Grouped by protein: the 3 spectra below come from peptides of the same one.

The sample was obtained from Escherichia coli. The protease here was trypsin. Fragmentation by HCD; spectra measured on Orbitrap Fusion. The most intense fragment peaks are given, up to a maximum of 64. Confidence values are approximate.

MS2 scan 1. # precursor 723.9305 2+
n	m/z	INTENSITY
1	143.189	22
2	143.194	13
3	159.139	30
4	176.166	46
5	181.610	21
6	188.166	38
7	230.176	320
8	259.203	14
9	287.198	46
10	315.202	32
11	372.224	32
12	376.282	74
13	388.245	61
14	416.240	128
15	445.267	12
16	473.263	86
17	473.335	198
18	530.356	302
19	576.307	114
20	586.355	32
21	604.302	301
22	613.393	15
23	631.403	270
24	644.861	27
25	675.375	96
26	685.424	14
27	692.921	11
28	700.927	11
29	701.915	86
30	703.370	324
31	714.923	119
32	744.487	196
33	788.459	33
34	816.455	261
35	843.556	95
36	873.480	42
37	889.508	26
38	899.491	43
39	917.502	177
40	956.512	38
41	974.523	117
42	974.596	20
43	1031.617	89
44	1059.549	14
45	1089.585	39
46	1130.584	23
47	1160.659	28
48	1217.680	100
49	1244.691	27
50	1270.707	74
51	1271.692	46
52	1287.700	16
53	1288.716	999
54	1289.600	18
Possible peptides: {"[TMT6plex]-GEGMVLTGPK[TMT6plex]": 0.99}
Marked peaks:
| m/z | ion |
|---|---|
| 376.282 | y1 |
| 473.335 | y2 |
| 530.356 | y3 |
| 631.403 | y4 |
| 744.487 | y5 |
| 843.556 | y6 |
| 974.596 | y7 |
| 1031.617 | y8 |
| 1160.659 | y9 |
| 287.198 | b1 |
| 416.240 | b2 |
| 473.263 | b3 |
| 604.302 | b4 |
| 703.370 | b5 |
| 816.455 | b6 |
| 917.502 | b7 |
| 974.523 | b8 |
| 613.393 | y4-18 |
| 899.491 | b7-18 |
| 956.512 | b8-18 |
| 259.203 | a1 |
| 388.245 | a2 |
| 445.267 | a3 |
| 576.307 | a4 |
| 675.375 | a5 |
| 788.459 | a6 |
| 889.508 | a7 |
| 714.923 | precursor-18^2 |

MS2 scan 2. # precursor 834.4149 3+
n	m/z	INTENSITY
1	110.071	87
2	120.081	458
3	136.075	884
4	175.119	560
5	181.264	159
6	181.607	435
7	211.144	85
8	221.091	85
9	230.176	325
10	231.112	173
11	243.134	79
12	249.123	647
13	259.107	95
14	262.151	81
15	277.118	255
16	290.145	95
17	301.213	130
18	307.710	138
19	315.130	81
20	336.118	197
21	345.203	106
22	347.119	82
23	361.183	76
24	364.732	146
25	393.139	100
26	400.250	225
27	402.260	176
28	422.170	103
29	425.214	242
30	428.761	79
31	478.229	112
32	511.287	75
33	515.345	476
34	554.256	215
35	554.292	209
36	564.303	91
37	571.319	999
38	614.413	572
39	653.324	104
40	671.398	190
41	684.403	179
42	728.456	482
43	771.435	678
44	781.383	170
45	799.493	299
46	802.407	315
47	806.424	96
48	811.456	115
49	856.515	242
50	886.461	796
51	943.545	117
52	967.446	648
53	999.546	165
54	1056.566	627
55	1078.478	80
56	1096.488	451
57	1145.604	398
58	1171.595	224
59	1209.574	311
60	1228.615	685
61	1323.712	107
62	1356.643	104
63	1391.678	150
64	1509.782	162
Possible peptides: {"[TMT6plex]-ATIVNAGSSDFLEGEQVEYSR": 0.90}
Marked peaks:
| m/z | ion |
|---|---|
| 175.119 | y1 |
| 262.151 | y2 |
| 425.214 | y3 |
| 554.256 | y4 |
| 653.324 | y5 |
| 781.383 | y6 |
| 967.446 | y8 |
| 1096.488 | y9 |
| 1209.574 | y10 |
| 1356.643 | y11 |
| 301.213 | b1 |
| 402.260 | b2 |
| 515.345 | b3 |
| 614.413 | b4 |
| 728.456 | b5 |
| 799.493 | b6 |
| 856.515 | b7 |
| 943.545 | b8 |
| 1145.604 | b10 |
| 1078.478 | y9-18 |
| 243.134 | internal-LE |
| 315.130 | internal-GEQ |
| 347.119 | internal-GSSD |
| 120.081 | immonium F |
| 136.075 | immonium Y |

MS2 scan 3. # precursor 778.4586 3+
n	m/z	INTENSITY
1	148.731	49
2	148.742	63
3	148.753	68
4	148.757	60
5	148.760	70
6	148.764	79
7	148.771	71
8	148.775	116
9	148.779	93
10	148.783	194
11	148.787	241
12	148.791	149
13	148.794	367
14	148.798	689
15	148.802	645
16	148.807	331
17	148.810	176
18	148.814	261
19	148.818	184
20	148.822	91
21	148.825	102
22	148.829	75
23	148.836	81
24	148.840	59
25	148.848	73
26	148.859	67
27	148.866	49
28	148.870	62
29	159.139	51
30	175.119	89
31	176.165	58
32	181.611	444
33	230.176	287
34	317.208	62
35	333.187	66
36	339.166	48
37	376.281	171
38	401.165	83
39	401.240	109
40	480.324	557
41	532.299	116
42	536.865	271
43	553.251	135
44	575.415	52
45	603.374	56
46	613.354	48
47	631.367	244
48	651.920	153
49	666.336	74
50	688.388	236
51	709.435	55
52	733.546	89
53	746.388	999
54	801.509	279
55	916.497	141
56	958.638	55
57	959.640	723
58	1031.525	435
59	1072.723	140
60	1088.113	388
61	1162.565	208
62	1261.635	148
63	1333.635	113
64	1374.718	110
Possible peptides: {"[TMT6plex]-SGASVGIDDMVIPEK[TMT6plex]K[TMT6plex]": 0.99}
Marked peaks:
| m/z | ion |
|---|---|
| 376.281 | y1 |
| 733.546 | y2 |
| 959.640 | y4 |
| 480.324 | y4^2 |
| 1072.723 | y5 |
| 536.865 | y5^2 |
| 651.920 | y7^2 |
| 709.435 | y8^2 |
| 317.208 | b1 |
| 532.299 | b4 |
| 631.367 | b5 |
| 688.388 | b6 |
| 916.497 | b8 |
| 1031.525 | b9 |
| 1162.565 | b10 |
| 1261.635 | b11 |
| 1374.718 | b12 |
| 613.354 | b5-18 |
| 603.374 | a5 |

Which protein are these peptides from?
DNA-directed RNA polymerase subunit beta' (rpoC, P0A8T8).

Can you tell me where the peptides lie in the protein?
GEGMVLTGPK (522-531), SGASVGIDDMVIPEKK (635-650), ATIVNAGSSDFLEGEQVEYSR (1264-1284).

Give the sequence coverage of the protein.
Sequence coverage is 3% (47 of 1407 residues).